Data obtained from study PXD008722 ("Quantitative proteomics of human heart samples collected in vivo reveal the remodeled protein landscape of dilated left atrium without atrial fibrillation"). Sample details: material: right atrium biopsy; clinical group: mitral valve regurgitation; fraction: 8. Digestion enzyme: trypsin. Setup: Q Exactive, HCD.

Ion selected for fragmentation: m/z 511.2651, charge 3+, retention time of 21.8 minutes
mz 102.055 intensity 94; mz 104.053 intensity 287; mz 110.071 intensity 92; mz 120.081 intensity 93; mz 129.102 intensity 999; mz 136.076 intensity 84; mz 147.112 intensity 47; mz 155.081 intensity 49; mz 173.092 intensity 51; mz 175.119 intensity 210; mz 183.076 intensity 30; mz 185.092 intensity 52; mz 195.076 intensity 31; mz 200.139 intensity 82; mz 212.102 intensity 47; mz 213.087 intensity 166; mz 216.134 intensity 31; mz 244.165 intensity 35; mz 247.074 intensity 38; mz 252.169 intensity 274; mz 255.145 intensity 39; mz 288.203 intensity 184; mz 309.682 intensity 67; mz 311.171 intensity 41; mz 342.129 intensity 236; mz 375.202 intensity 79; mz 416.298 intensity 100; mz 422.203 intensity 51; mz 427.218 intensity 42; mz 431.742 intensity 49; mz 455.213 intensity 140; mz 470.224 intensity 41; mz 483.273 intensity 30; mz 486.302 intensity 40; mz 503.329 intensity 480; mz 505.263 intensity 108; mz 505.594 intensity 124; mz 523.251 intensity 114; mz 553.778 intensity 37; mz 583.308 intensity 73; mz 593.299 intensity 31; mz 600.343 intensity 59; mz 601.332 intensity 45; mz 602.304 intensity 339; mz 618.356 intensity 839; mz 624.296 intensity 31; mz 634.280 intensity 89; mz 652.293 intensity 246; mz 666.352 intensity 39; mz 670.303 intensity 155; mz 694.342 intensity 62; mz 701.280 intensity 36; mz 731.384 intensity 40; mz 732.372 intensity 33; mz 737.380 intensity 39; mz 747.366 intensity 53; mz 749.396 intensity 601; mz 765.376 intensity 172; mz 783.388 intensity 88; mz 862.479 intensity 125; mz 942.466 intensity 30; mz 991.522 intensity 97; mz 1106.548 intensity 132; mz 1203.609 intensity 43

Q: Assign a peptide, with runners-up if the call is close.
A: EAKPDELMDSKLR (near certain, 99%)

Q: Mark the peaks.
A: 618.356 y5, 749.396 y6, 503.329 y4, 602.304 y10(2+), 104.053 Imm-M, 252.169 y4(2+), 652.293 b6-18, 342.129 internal PDE, 175.119 y1, 288.203 y2, 765.376 b7-18, 213.087 internal PD, 670.303 b6, 455.213 internal PDEL, 1106.548 y9, 862.479 y7, 505.594 precursor-18(3+) 13C, 523.251 b5-18, 505.263 precursor-18(3+), 416.298 y3, 991.522 y8, 102.055 a1, 783.388 b7, 200.139 y3-17(2+), 375.202 y6(2+), 309.682 y5(2+), 600.343 y5-18, 185.092 internal PD-28, 173.092 a2, 431.742 y7(2+), 601.332 y5-17, 1203.609 y10, 311.171 b3-18, 470.224 internal KPDE, 731.384 y6-18, 486.302 y4-17, 666.352 y11(2+), 247.074 internal MD, 553.778 y9(2+), 701.280 internal PDELMD, 732.372 y6-17, 593.299 y10-18(2+), 216.134 internal SK, 183.076 b2-18

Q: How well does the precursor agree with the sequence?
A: The theoretical value, m/z 511.2643, yields a relative error of +1.5 ppm.

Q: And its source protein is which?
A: Vesicle-associated membrane protein-associated protein A (VAPA, Q9P0L0), residues 115 to 127.

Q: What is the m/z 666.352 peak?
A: m/z 666.352 is identified as y11(2+), representing the last 11 residues (KPDELMDSKLR), charge 2+.

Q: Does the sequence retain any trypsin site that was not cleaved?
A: Cleavage did not occur after K11; the total is 1.